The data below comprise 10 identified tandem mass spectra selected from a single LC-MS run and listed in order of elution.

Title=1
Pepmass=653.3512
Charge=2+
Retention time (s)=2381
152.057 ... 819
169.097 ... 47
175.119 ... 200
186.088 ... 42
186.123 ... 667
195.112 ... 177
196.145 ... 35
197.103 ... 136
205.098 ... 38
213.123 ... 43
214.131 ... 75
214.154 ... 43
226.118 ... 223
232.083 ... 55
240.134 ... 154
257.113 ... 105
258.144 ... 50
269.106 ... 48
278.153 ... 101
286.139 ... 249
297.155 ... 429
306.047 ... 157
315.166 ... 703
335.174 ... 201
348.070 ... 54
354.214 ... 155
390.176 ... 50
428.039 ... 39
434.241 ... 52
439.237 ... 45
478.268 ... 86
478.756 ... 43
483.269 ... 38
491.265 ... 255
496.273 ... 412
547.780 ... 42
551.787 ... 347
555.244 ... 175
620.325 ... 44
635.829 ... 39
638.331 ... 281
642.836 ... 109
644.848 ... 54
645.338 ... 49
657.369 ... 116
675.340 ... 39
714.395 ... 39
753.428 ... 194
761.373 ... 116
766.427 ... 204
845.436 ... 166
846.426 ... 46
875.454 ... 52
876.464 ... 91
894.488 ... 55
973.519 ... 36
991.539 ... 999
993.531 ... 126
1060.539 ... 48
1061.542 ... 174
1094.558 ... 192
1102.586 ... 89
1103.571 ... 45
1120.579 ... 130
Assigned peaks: [(278.153, "y2 +MK"), (335.174, "y3 +G"), (434.241, "y4 +V"), (491.265, "y5 +G"), (638.331, "y6 +F"), (766.427, "y7 +K"), (894.488, "y8 +Q"), (991.539, "y9 +P"), (496.273, "y9^2+"), (1120.579, "y10 +E"), (186.123, "b2 +GK"), (315.166, "b3 +E"), (439.237, "y8-NH3^2+"), (551.787, "y10-H2O^2+"), (169.097, "b2-NH3"), (297.155, "b3-H2O"), (205.098, "int. FG"), (226.118, "int. PQ"), (240.134, "int. KE-H2O"), (258.144, "int. KE"), (354.214, "int. PQK"), (657.369, "int. PQKFGV")]
Interpretation: GKEPQKFGVGMK
Confidence: almost certain
Monoisotopic mass: 1304.6911 Da | Precursor mass error: -2.5 ppm

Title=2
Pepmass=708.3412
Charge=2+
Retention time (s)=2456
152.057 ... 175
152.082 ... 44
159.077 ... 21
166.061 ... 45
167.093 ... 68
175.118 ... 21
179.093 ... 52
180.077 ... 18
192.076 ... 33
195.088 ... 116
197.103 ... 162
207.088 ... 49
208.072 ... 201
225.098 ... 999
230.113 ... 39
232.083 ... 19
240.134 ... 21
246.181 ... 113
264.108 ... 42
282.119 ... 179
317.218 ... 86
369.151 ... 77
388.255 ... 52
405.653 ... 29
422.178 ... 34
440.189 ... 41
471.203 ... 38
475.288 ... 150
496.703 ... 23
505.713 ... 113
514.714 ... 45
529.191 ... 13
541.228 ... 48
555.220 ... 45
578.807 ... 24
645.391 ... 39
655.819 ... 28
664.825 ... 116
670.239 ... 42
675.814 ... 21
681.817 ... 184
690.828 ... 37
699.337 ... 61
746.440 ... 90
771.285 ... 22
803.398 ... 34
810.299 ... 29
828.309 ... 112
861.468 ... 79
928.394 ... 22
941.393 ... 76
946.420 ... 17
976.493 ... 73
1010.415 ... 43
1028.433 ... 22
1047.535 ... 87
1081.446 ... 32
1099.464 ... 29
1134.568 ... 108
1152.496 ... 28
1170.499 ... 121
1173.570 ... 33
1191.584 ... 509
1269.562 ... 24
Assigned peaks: [(246.181, "y2 +VK"), (317.218, "y3 +A"), (388.255, "y4 +A"), (475.288, "y5 +S"), (645.391, "y7 +GI"), (746.440, "y8 +T"), (861.468, "y9 +D"), (976.493, "y10 +D"), (1047.535, "y11 +A"), (1134.568, "y12 +S"), (1191.584, "y13 +G"), (664.825, "y14^2+ +H"), (225.098, "b2 +SH"), (282.119, "b3 +G"), (369.151, "b4 +S"), (440.189, "b5 +A"), (555.220, "b6 +D"), (670.239, "b7 +D"), (771.285, "b8 +T"), (828.309, "b9 +G"), (941.393, "b10 +I"), (471.203, "b10^2+"), (1028.433, "b11 +S"), (514.714, "b11^2+"), (1099.464, "b12 +A"), (1170.499, "b13 +A"), (1269.562, "b14 +V"), (1173.570, "y13-H2O"), (655.819, "y14-H2O^2+"), (207.088, "b2-H2O"), (264.108, "b3-H2O"), (422.178, "b5-H2O"), (810.299, "b9-H2O"), (405.653, "b9-H2O^2+"), (1010.415, "b11-H2O"), (505.713, "b11-H2O^2+"), (1081.446, "b12-H2O"), (541.228, "b12-H2O^2+"), (1152.496, "b13-H2O"), (197.103, "a2"), (699.337, "parent-H2O^2+"), (159.077, "int. SA"), (167.093, "int. HG-CO"), (195.088, "int. HG"), (230.113, "int. SAA")]
Interpretation: SHGSADDTGISAAVK
Confidence: almost certain
Monoisotopic mass: 1414.6688 Da | Precursor mass error: -0.7 ppm

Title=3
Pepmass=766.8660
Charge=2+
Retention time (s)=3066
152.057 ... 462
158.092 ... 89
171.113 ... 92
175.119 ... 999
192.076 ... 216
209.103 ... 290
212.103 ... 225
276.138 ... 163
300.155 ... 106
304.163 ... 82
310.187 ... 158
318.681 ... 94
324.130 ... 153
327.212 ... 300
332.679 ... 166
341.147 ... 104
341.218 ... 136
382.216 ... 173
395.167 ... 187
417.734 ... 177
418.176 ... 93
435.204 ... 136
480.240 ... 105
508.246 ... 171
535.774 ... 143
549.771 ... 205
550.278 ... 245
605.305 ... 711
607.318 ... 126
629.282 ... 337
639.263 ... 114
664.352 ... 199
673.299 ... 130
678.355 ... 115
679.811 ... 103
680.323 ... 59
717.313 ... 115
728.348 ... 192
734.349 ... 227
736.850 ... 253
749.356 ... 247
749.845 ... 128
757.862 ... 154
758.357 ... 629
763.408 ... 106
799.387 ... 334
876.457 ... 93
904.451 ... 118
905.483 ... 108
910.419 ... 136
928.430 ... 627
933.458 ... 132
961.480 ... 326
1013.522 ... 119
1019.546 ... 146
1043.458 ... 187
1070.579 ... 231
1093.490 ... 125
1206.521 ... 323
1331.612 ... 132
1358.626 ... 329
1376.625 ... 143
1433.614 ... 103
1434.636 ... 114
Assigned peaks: [(175.119, "y1 +R"), (304.163, "y2 +E"), (435.204, "y3 +M"), (629.282, "y5 +GH"), (728.348, "y6 +V"), (799.387, "y7 +A"), (928.430, "y8 +E"), (1043.458, "y9 +D"), (1206.521, "y10 +Y"), (171.113, "b2 +LG"), (327.212, "b3 +R"), (605.305, "b5 +YD"), (734.349, "b6 +E"), (904.451, "b8 +AV"), (961.480, "b9 +G"), (549.771, "b10^2+ +H"), (1358.626, "b12 +ME"), (679.811, "b12^2+"), (158.092, "y1-NH3"), (418.176, "y3-NH3"), (910.419, "y8-H2O"), (673.299, "y11-NH3^2+"), (310.187, "b3-NH3"), (876.457, "a8"), (757.862, "parent-H2O^2+"), (758.357, "parent-NH3^2+"), (300.155, "int. EAV")]
Interpretation: LGRYDEAVGHMER
Confidence: almost certain
Monoisotopic mass: 1531.7202 Da | Precursor mass error: -1.8 ppm

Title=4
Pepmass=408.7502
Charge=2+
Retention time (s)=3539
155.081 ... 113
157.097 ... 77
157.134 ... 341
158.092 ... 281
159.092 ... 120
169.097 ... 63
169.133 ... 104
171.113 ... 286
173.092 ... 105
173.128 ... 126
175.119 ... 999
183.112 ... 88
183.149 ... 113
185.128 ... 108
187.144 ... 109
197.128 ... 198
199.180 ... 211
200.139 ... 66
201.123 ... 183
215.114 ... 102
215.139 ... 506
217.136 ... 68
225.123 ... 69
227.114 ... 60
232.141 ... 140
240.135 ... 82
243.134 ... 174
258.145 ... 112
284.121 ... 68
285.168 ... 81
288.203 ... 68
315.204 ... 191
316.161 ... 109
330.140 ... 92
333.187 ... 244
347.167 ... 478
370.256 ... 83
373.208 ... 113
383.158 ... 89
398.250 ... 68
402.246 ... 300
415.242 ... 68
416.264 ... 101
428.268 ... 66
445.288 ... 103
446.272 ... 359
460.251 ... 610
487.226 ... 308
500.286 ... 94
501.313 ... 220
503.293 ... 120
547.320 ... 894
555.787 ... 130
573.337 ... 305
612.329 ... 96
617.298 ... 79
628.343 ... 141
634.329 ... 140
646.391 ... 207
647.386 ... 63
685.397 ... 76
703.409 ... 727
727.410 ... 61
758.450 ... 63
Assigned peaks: [(175.119, "y1 +R"), (232.141, "y2 +G"), (333.187, "y3 +T"), (446.272, "y4 +L"), (547.320, "y5 +T"), (646.391, "y6 +V"), (703.409, "y7 +G"), (171.113, "b2 +LG"), (158.092, "y1-NH3"), (215.114, "y2-NH3"), (316.161, "y3-NH3"), (685.397, "y7-H2O"), (240.135, "int. GVT-H2O"), (258.145, "int. GVT"), (373.208, "int. TLTG")]
Interpretation: LGVTLTGR
Confidence: almost certain
Monoisotopic mass: 815.4865 Da | Precursor mass error: -0.8 ppm

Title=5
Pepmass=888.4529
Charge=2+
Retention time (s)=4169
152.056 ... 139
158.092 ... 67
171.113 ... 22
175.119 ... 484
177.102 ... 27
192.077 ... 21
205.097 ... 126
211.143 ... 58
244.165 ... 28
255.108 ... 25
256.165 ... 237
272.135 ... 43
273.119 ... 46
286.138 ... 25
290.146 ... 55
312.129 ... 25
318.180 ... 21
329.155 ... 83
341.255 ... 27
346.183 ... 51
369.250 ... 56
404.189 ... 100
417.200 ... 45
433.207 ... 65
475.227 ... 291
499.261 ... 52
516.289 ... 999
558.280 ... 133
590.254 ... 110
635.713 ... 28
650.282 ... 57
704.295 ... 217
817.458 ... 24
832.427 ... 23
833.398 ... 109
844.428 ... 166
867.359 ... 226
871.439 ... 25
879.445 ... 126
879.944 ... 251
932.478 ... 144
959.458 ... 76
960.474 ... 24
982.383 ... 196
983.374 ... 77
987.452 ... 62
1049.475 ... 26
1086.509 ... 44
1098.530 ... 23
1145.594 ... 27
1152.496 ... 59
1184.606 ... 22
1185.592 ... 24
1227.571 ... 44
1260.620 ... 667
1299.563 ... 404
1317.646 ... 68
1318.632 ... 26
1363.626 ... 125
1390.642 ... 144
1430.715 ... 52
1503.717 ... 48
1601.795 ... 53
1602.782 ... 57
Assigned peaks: [(175.119, "y1 +R"), (346.183, "y3 +GN"), (516.289, "y5 +GI"), (844.428, "y8 +NVD"), (959.458, "y9 +D"), (558.280, "y10^2+ +R"), (256.165, "b3 +AAL"), (369.250, "b4 +I"), (817.458, "b7 +YER"), (932.478, "b8 +D"), (1145.594, "b10 +NV"), (1260.620, "b11 +D"), (1317.646, "b12 +G"), (1430.715, "b13 +I"), (1601.795, "b15 +GN"), (158.092, "y1-NH3"), (272.135, "y2-NH3"), (329.155, "y3-NH3"), (499.261, "y5-NH3"), (1098.530, "y10-NH3"), (1227.571, "y11-NH3"), (1390.642, "y12-NH3"), (1503.717, "y13-NH3"), (341.255, "a4"), (879.445, "parent-H2O^2+"), (879.944, "parent-NH3^2+"), (171.113, "int. GI"), (286.138, "int. DGI")]
Interpretation: AALIYERDNVDGIGNR
Confidence: almost certain
Monoisotopic mass: 1774.8962 Da | Precursor mass error: -2.8 ppm

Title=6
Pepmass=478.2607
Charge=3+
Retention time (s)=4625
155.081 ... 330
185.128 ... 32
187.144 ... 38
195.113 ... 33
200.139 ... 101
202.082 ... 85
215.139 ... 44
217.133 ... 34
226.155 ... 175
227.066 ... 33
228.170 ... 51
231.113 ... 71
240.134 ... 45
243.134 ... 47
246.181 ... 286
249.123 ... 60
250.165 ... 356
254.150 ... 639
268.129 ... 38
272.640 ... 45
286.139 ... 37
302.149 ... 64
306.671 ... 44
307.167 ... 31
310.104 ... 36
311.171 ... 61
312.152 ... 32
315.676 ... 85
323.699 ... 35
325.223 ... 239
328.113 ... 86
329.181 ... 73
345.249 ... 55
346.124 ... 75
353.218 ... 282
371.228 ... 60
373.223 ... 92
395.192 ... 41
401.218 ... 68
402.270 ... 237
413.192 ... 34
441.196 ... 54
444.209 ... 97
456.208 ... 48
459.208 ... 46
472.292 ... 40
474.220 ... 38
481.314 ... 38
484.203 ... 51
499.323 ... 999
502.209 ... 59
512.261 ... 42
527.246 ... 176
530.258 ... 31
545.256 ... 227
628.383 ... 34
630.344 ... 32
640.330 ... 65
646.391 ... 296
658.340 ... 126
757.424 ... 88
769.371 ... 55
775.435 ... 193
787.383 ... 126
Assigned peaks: [(246.181, "y2 +VK"), (345.249, "y3 +V"), (402.270, "y4 +G"), (499.323, "y5 +P"), (250.165, "y5^2+"), (646.391, "y6 +F"), (323.699, "y6^2+"), (775.435, "y7 +E"), (200.139, "b2 +AK"), (329.181, "b3 +E"), (444.209, "b4 +D"), (545.256, "b5 +T"), (658.340, "b6 +L"), (787.383, "b7 +E"), (228.170, "y2-H2O"), (757.424, "y7-H2O"), (311.171, "b3-H2O"), (312.152, "b3-NH3"), (527.246, "b5-H2O"), (640.330, "b6-H2O"), (769.371, "b7-H2O"), (630.344, "a6"), (155.081, "int. PG"), (187.144, "int. TL-CO"), (215.139, "int. TL"), (243.134, "int. LE"), (254.150, "int. PGV"), (302.149, "int. FPG"), (328.113, "int. EDT-H2O"), (346.124, "int. EDT"), (353.218, "int. PGVV"), (401.218, "int. FPGV"), (459.208, "int. EDTL"), (474.220, "int. KEDT")]
Interpretation: AKEDTLEFPGVVK
Confidence: almost certain
Monoisotopic mass: 1431.7609 Da | Precursor mass error: -0.5 ppm

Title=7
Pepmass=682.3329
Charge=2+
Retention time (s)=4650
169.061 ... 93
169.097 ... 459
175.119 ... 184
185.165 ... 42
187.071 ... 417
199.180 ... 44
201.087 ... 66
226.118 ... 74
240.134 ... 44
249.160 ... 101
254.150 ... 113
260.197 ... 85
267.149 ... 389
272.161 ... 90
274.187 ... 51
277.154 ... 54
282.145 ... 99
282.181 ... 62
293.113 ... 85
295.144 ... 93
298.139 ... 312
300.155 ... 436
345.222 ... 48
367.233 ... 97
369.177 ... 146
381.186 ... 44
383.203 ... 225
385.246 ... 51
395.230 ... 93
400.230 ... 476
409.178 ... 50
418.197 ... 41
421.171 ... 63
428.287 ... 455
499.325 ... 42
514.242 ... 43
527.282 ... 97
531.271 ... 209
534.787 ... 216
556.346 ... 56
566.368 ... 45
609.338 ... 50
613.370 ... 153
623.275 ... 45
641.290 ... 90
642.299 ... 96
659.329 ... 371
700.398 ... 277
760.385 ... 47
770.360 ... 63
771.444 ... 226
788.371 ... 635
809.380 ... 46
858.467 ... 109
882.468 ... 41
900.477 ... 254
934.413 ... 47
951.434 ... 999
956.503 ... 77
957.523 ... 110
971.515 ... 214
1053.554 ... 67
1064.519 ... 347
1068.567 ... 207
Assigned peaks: [(175.119, "y1 +R"), (400.230, "y3 +PQ"), (531.271, "y4 +M"), (659.329, "y5 +Q"), (788.371, "y6 +E"), (951.434, "y7 +Y"), (1064.519, "y8 +L"), (187.071, "b2 +EG"), (300.155, "b3 +L"), (383.203, "y3-NH3"), (514.242, "y4-NH3"), (642.299, "y5-NH3"), (770.360, "y6-H2O"), (934.413, "y7-NH3"), (169.061, "b2-H2O"), (282.145, "b3-H2O"), (395.230, "b4-H2O"), (272.161, "a3"), (226.118, "int. PQ"), (249.160, "int. LY-CO"), (277.154, "int. LY"), (293.113, "int. YE"), (421.171, "int. YEQ")]
Interpretation: EGLLYEQMPQR
Confidence: highly likely
Monoisotopic mass: 1362.6602 Da | Precursor mass error: -6.6 ppm
Likely co-fragmented peptide: FFPAEASGGAPALK, charge 2, m/z 681.86; its peaks: y2 260.197, b2 295.144, y4 428.287, y5 499.325, y6 556.346, y7 613.370, y8 700.398, y10 900.477, y11 971.515, y12 1068.567

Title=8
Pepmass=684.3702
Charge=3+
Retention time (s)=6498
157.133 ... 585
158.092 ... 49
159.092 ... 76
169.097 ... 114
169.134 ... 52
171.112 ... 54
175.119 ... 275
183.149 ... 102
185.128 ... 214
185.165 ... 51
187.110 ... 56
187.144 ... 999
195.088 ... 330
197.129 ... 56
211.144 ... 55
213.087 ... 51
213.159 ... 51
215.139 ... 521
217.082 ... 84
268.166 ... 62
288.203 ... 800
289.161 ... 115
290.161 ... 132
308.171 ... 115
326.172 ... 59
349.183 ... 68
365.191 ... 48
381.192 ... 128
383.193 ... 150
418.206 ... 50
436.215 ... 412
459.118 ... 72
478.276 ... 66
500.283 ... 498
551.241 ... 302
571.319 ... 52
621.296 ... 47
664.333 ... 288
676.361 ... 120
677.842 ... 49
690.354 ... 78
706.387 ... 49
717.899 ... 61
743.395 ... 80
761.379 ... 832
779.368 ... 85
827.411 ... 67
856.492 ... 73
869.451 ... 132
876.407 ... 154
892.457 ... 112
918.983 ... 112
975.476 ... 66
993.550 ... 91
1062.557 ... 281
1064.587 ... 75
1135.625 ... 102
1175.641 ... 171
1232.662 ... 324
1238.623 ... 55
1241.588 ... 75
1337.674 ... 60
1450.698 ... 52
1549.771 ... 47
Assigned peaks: [(175.119, "y1 +R"), (288.203, "y2 +L"), (500.283, "y4 +PD"), (856.492, "y7 +LKD"), (993.550, "y8 +H"), (1064.587, "y9 +A"), (1135.625, "y10 +A"), (717.899, "y12^2+ +WL"), (869.451, "y15^2+ +STD"), (918.983, "y16^2+ +V"), (215.139, "b2 +TL"), (158.092, "y1-NH3"), (197.129, "b2-H2O"), (187.144, "a2"), (326.172, "int. PDL"), (159.092, "imm W")]
Interpretation: TLVSTDWLAAHLKDPDLR
Confidence: almost certain
Monoisotopic mass: 2050.0847 Da | Precursor mass error: +2.0 ppm

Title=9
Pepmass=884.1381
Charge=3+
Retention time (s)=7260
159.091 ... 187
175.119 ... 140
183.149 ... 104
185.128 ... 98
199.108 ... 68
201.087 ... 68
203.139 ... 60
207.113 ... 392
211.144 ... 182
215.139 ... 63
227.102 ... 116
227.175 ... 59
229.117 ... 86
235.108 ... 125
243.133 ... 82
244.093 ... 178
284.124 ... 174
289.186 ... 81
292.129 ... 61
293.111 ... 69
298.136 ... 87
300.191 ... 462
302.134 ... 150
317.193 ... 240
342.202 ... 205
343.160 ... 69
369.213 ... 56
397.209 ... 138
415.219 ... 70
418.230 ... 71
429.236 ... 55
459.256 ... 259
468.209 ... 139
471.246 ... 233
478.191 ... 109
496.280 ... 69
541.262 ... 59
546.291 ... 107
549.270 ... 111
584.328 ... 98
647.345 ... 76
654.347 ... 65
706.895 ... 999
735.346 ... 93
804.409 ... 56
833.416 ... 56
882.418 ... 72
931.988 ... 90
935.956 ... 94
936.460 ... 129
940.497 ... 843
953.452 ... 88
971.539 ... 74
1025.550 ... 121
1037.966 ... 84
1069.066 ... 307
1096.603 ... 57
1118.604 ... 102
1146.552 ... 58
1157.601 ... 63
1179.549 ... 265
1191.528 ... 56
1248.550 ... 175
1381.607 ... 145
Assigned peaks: [(175.119, "y1 +R"), (317.193, "y3 +AA"), (706.895, "y13^2+"), (940.497, "y18^2+"), (1025.550, "y20^2+ +GL"), (1069.066, "y21^2+ +S"), (1118.604, "y22^2+ +V"), (201.087, "b2 +EA"), (302.134, "b3 +T"), (415.219, "b4 +L"), (931.988, "y18-NH3^2+"), (284.124, "b3-H2O"), (397.209, "b4-H2O"), (496.280, "b5-H2O"), (300.191, "int. LVS"), (342.202, "int. LLD"), (468.209, "int. PPTGD")]
Interpretation: EATLVSGLPPTGDPGTRIETLLDAAR
Confidence: highly likely
Monoisotopic mass: 2649.3974 Da | Precursor mass error: -1.8 ppm
Likely co-fragmented peptide: IAVSLAEGTQMNAIGGADDWTSPGGTK, charge 3, m/z 883.09; its peaks: b2 185.128, y5 459.256, y6 546.291, y8 833.416, y12 1191.528, y13 1248.550

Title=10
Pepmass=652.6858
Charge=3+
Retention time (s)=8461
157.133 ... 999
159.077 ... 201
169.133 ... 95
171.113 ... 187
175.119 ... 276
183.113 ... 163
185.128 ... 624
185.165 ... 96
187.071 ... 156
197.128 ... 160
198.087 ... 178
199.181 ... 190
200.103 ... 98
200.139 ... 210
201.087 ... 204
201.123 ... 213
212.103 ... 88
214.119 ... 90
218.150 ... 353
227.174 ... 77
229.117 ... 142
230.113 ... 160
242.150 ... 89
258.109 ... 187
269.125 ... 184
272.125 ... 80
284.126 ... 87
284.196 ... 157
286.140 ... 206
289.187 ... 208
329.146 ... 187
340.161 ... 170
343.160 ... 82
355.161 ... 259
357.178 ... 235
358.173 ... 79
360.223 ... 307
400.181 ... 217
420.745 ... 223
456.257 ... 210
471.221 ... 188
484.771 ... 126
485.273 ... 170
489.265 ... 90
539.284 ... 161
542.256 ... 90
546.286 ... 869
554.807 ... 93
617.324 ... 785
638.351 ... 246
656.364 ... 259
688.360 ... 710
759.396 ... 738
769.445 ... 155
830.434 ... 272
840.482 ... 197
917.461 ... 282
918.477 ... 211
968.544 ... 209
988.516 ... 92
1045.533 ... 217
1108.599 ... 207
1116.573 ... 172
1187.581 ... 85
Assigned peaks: [(218.150, "y2 +AK"), (289.187, "y3 +A"), (360.223, "y4 +A"), (489.265, "y5 +E"), (546.286, "y6 +G"), (617.324, "y7 +A"), (688.360, "y8 +A"), (759.396, "y9 +A"), (830.434, "y10 +A"), (917.461, "y11 +S"), (988.516, "y12 +A"), (1045.533, "y13 +G"), (1116.573, "y14 +A"), (185.128, "b2 +AL"), (242.150, "b3 +G"), (357.178, "b4 +D"), (656.364, "b7 +VTV"), (769.445, "b8 +L"), (840.482, "b9 +A"), (968.544, "b11 +AG"), (200.139, "y2-H2O"), (201.123, "y2-NH3"), (539.284, "b6-H2O"), (638.351, "b7-H2O"), (1108.599, "b13-H2O"), (157.133, "a2"), (159.077, "int. AS"), (171.113, "int. LG"), (187.071, "int. GE"), (200.103, "int. AAG"), (201.087, "int. EA"), (212.103, "int. ASA-H2O"), (214.119, "int. AAA"), (230.113, "int. ASA"), (258.109, "int. AGE"), (272.125, "int. GDV"), (284.196, "int. VLA"), (286.140, "int. LGD"), (329.146, "int. AAGE"), (343.160, "int. EAAA")]
Interpretation: ALGDVTVLAAGASAAAAGEAAAK
Confidence: almost certain
Monoisotopic mass: 1955.0324 Da | Precursor mass error: +1.6 ppm

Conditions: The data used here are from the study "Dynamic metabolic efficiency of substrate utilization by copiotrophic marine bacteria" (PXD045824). Species listed for the study: Alteromonas macleodii and Ruegeria pomeroyi DSS-3. Proteins were cut into peptides with trypsin. The instrument used was Orbitrap Fusion.